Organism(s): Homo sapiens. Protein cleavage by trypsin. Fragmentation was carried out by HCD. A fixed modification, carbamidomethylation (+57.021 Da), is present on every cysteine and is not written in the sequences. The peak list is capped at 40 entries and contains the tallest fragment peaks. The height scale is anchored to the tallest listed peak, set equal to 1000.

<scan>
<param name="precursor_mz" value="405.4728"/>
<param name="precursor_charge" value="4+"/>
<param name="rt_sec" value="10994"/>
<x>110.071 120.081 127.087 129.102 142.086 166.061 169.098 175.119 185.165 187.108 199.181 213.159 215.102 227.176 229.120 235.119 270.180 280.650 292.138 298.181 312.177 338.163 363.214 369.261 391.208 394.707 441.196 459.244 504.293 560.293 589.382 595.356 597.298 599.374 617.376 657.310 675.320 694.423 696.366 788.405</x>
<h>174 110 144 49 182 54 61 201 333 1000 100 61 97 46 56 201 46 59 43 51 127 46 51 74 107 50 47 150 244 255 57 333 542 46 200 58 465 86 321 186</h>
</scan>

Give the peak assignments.
m/z 110.07: immonium H
m/z 120.08: immonium F
m/z 175.12: y1+
m/z 185.17: VL-CO internal
m/z 187.11: a2+
m/z 199.18: LL-CO internal
m/z 213.16: VL internal
m/z 215.10: b2+
m/z 227.18: LL internal
m/z 229.12: LD internal
m/z 235.12: PH internal
m/z 270.18: GVL internal
m/z 280.65: y4++
m/z 292.14: PHG internal
m/z 312.18: y2+
m/z 338.16: y5++
m/z 391.21: VPHG internal
m/z 394.71: y6++
m/z 459.24: y3+
m/z 504.29: PHGVL internal
m/z 560.29: y4+
m/z 617.38: PHGVLL internal
m/z 657.31: y5-H2O+
m/z 675.32: y5+
m/z 788.41: y6+

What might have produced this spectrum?
- DVPHGVLLLDTFHR, probability 99%